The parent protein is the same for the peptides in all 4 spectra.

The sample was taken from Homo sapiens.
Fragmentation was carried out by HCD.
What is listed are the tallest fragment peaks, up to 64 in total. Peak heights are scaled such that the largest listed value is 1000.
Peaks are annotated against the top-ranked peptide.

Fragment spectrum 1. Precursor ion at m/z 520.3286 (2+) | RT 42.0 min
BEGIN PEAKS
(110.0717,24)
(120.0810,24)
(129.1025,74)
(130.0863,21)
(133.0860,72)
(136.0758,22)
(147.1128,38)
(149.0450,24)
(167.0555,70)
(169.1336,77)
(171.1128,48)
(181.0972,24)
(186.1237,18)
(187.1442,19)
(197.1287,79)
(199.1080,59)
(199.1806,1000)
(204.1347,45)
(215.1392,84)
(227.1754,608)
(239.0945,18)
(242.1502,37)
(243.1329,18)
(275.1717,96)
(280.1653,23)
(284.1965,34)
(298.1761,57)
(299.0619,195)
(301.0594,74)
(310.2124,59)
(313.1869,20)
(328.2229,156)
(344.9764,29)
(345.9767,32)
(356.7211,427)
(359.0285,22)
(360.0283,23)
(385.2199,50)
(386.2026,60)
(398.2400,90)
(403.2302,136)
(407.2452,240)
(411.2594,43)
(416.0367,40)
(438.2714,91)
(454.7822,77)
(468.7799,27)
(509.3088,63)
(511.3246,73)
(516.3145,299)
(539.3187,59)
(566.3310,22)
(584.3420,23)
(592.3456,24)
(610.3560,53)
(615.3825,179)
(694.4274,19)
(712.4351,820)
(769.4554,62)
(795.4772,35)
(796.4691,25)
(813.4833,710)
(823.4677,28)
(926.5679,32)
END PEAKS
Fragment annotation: 129.1025 y1-H2O, 130.0863 y1-NH3, 147.1128 y1, 169.1336 int PV-CO, 171.1128 int TP-CO, 181.0972 int TP-H2O, 186.1237 y2-H2O, 187.1442 int IT-CO, 197.1287 int PV, 199.1080 int TP, 199.1806 a2, 204.1347 y2, 215.1392 int IT, 227.1754 b2, 242.1502 int LQ, 275.1717 y3, 280.1653 int TPV-H2O, 298.1761 int TPV, 310.2124 b3-H2O, 313.1869 int LQA, 328.2229 b3, 356.7211 y7^2+, 385.2199 y4-H2O, 386.2026 y4-NH3, 398.2400 y8-H2O^2+, 403.2302 y4, 407.2452 y8^2+, 411.2594 int ITPV, 438.2714 int PVLQ, 454.7822 y9-H2O^2+, 509.3088 int PVLQA, 511.3246 p-H2O^2+, 516.3145 y5, 566.3310 int PVLQAG, 615.3825 y6, 712.4351 y7, 795.4772 y8-H2O, 813.4833 y8, 926.5679 y9
Possible identities:
- LITPVLQAGK: 99%

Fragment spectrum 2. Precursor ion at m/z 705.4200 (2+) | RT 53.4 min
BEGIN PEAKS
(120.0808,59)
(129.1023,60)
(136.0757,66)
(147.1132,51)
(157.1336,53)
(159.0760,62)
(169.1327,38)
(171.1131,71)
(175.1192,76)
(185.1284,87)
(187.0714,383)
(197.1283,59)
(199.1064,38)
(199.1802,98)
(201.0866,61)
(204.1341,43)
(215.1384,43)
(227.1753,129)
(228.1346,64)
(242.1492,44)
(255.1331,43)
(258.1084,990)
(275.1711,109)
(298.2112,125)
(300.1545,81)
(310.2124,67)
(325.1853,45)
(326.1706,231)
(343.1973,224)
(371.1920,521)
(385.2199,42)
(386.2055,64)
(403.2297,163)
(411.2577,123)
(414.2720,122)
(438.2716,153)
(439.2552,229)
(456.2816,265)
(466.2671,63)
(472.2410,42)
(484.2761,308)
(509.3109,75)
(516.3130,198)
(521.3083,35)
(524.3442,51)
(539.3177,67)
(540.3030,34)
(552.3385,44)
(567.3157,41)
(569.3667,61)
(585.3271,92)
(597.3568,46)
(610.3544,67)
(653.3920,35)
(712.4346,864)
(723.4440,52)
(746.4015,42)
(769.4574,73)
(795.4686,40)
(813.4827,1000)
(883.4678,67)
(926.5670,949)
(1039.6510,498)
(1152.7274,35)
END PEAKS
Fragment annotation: 129.1023 y1-H2O, 147.1132 y1, 157.1336 int AL-CO, 159.0760 a2, 169.1327 int PV-CO, 171.1131 int TP-CO, 185.1284 int AL, 187.0714 b2, 197.1283 int PV, 199.1064 int TP, 199.1802 int LL-CO, 201.0866 int EA, 204.1341 y2, 215.1384 int IT, 227.1753 int LL, 242.1492 int LQ, 258.1084 b3, 275.1711 y3, 298.2112 int ALL, 310.2124 int PVL, 343.1973 a4, 371.1920 b4, 385.2199 y4-H2O, 386.2055 y4-NH3, 403.2297 y4, 411.2577 int ITPV, 438.2716 int PVLQ, 456.2816 a5, 466.2671 b5-H2O, 484.2761 b5, 509.3109 int PVLQA, 516.3130 y5, 569.3667 a6, 597.3568 b6, 712.4346 y7, 813.4827 y8, 926.5670 y9, 1039.6510 y10, 1152.7274 y11
Possible identities:
- GEALLITPVLQAGK: 99%

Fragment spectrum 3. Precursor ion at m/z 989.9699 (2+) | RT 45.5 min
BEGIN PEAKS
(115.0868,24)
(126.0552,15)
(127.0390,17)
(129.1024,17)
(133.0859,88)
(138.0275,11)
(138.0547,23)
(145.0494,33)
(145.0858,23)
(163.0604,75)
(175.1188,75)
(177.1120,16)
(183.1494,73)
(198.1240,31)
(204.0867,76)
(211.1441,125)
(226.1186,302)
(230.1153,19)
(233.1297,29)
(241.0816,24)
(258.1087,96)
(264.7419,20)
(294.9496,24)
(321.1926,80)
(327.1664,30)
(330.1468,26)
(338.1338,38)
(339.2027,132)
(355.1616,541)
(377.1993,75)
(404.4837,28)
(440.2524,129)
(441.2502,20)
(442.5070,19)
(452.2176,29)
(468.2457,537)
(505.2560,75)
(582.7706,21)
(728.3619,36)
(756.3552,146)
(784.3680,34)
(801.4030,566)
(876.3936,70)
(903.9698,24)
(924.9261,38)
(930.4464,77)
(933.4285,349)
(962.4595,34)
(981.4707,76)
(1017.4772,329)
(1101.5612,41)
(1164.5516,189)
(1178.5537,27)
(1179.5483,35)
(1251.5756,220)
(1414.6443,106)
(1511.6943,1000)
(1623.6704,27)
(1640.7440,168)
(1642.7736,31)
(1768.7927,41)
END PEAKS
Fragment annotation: 175.1188 y1, 183.1494 a2, 198.1240 int PQ-CO, 211.1441 b2, 226.1186 int PQ, 230.1153 int QE-CO, 258.1087 int QE, 321.1926 b3-H2O, 339.2027 b3, 355.1616 int PQE, 377.1993 y3, 440.2524 a4, 452.2176 int PQEP, 468.2457 b4, 505.2560 y4, 728.3619 b6, 756.3552 y13^2+, 801.4030 y7, 876.3936 y15-NH3^2+, 930.4464 y8, 933.4285 y16^2+, 962.4595 b8, 1017.4772 y9, 1164.5516 y10, 1251.5756 y11, 1414.6443 y12, 1511.6943 y13, 1640.7440 y14, 1768.7927 y15
Possible identities:
- LPQEPYSFSEPAQQAMR: 99%

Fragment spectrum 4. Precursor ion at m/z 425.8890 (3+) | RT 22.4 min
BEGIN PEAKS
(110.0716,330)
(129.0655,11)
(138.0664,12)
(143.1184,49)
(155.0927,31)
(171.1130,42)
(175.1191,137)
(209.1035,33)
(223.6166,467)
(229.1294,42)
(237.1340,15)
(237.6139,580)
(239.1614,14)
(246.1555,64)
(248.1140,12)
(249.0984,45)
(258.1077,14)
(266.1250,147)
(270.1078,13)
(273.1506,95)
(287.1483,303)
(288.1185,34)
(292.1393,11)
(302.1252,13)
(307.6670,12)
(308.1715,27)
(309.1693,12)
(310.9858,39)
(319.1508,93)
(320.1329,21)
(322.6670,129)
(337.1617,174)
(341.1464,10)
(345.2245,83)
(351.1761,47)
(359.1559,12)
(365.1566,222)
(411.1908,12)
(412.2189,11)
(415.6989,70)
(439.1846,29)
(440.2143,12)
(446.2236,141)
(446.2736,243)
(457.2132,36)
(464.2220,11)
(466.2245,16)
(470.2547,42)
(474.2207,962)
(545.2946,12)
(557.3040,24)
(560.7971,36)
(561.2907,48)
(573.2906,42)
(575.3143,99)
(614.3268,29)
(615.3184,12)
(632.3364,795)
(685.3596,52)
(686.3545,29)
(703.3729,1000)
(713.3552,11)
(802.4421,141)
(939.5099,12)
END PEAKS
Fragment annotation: 110.0716 imm(H), 129.0655 int AG, 143.1184 int VA-CO, 171.1130 int VA, 175.1191 y1, 209.1035 int AH, 229.1294 y2-NH3, 237.1340 int HV, 237.6139 b4^2+, 246.1555 y2, 248.1140 b2-H2O, 249.0984 b2-NH3, 258.1077 int AGE, 266.1250 b2, 270.1078 int GET-H2O, 287.1483 b5^2+, 288.1185 int GET, 307.6670 y6-H2O^2+, 308.1715 int AHV, 309.1693 a3, 319.1508 b3-H2O, 320.1329 b3-NH3, 322.6670 b6^2+, 337.1617 b3, 345.2245 y3, 351.1761 b7^2+, 359.1559 int AGET, 415.6989 b8^2+, 446.2236 a4, 446.2736 y4, 457.2132 b9-H2O^2+, 466.2245 b9^2+, 470.2547 y9^2+, 474.2207 b4, 545.2946 a5, 557.3040 y5-H2O, 560.7971 y11-H2O^2+, 561.2907 y11-NH3^2+, 573.2906 b5, 575.3143 y5, 614.3268 y6-H2O, 632.3364 y6, 685.3596 y7-H2O, 703.3729 y7, 802.4421 y8, 939.5099 y9
Possible identities:
- HQAHVAGETVAR: 99%

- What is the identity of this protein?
  Lysosomal alpha-glucosidase (GAA, P10253).

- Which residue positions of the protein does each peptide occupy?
  LPQEPYSFSEPAQQAMR (680-696), HQAHVAGETVAR (714-725), GEALLITPVLQAGK (747-760), LITPVLQAGK (751-760).

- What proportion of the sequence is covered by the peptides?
  covered=43; length=952 residues; coverage=5%